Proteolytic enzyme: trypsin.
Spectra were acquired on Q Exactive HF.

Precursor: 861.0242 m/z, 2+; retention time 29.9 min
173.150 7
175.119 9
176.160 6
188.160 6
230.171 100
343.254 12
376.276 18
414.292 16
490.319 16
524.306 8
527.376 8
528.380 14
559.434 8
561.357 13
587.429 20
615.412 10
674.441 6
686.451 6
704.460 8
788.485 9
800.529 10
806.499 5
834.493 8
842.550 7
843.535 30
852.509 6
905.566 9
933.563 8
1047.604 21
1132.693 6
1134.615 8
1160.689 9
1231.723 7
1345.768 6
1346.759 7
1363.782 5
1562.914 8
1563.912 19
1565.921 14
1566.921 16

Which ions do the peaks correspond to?
230.171: intact tag | 376.276: y1 | 490.319: y2 | 524.306: b5^2 | 559.434: a1 | 561.357: y3 | 587.429: b1 | 674.441: y4 | 788.485: y5 | 806.499: a3 | 834.493: b3 | 852.509: p-17^2 | 905.566: a4 | 933.563: b4 | 1047.604: b5 | 1132.693: a6 | 1134.615: y8 | 1160.689: b6 | 1231.723: b7 | 1345.768: b8

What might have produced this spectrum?
(+229.16)-K(+229.16)C(+57.02)SVNLANK(+229.16)
Confidence in the match: 0.99
Close rivals: none found